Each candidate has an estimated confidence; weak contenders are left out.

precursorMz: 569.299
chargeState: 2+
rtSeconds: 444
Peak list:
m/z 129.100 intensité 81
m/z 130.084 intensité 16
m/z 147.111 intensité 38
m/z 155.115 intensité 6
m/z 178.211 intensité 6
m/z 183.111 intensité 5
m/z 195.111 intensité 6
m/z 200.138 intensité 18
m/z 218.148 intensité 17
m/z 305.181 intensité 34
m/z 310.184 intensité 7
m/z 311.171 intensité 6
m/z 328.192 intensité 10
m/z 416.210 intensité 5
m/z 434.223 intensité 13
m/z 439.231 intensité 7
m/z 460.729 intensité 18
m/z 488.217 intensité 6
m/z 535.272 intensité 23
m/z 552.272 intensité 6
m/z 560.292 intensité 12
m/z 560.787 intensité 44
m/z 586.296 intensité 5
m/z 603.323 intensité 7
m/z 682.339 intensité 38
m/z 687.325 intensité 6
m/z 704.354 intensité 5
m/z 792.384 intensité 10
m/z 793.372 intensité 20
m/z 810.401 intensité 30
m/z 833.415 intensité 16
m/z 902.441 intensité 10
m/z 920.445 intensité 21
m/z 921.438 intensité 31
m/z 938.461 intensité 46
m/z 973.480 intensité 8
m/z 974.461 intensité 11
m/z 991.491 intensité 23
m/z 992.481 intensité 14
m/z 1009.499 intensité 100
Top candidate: KAQQFTESAK (0.99)
Monoisotopic mass: 1136.5826 Da; Matched intensity: 95%; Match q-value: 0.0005; Protein match: Uncharacterized protein (I4F81_001209, A0ACC3BL05)
Assignments:
- y1, 147.111
- y2, 218.148
- y3, 305.181
- y4, 434.223
- y5, 535.272
- y6, 682.339
- y7, 810.401
- y8, 938.461
- y9, 1009.499
- b2, 200.138
- b3, 328.192
- b5, 603.323
- b7, 833.415
- b8, 920.445
- b8 2+, 460.729
- b9, 991.491
- y1-H2O, 129.100
- y1-NH3, 130.084
- y4-H2O, 416.210
- y7-H2O, 792.384
- y7-NH3, 793.372
- y8-NH3, 921.438
- y9-NH3, 992.481
- b2-NH3, 183.111
- b3-H2O, 310.184
- b3-NH3, 311.171
- b4-NH3, 439.231
- b5-NH3, 586.296
- b8-H2O, 902.441
- b9-H2O, 973.480
- b9-NH3, 974.461
- precursor-H2O 2+, 560.292
- precursor-NH3 2+, 560.787

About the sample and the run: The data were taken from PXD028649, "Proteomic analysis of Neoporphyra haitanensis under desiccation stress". The sample derives from Pyropia haitanensis. The sample: material: thalli; treatment: desiccation to 5% relative water content. Proteins were digested with trypsin. Instrument: Orbitrap Fusion Lumos, HCD.